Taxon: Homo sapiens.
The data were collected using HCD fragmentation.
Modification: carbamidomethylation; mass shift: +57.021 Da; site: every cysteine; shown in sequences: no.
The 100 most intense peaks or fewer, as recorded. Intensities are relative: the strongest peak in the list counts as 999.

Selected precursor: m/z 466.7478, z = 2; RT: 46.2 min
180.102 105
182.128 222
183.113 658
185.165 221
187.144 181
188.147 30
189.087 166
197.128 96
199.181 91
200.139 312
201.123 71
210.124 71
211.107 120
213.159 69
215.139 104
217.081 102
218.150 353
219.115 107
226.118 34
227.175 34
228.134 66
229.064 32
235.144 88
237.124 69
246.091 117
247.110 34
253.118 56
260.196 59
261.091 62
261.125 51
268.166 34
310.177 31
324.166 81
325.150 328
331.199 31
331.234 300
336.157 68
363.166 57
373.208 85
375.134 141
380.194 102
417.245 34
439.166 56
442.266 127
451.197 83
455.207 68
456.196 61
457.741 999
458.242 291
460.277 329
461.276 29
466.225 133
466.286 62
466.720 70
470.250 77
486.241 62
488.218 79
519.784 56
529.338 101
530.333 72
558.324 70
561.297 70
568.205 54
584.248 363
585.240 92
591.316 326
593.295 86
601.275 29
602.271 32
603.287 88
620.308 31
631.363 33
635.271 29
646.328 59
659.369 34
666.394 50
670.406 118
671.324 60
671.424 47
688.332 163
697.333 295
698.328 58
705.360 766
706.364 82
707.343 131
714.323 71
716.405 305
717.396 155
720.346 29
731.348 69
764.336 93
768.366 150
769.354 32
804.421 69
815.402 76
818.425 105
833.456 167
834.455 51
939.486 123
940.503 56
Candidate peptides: unidentified
Observed mass: 931.481 Da